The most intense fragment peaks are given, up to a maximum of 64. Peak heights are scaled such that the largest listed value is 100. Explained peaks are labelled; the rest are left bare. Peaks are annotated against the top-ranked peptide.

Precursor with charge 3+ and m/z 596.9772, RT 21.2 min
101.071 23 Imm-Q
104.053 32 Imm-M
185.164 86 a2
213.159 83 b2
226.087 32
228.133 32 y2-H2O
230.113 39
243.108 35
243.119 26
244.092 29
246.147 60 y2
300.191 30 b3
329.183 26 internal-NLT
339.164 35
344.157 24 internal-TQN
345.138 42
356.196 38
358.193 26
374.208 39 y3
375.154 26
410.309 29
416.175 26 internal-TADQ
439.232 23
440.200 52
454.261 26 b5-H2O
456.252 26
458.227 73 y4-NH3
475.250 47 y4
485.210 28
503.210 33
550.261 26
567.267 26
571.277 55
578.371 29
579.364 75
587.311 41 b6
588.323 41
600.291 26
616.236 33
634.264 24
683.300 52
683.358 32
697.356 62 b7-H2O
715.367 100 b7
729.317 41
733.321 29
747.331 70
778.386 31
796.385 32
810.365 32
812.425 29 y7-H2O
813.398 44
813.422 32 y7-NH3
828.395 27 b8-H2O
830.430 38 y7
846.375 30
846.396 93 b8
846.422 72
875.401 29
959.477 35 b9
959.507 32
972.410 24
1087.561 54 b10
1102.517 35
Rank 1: VISTADQMLQNLTQNL
Match confidence: 50%
Also possible: VISTADQMLQNITQNL (50%)
Leucine and isoleucine cannot be told apart here.
Neutral mass: 1787.910 Da

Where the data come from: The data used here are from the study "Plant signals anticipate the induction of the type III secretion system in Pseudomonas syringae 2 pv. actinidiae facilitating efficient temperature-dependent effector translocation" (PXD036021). The biological source of the sample is Pseudomonas syringae. Recorded for this sample: material: culture supernatant (secretome); medium: hrp-inducing minimal medium (HIM). enzyme=trypsin. MS used: TripleTOF 5600.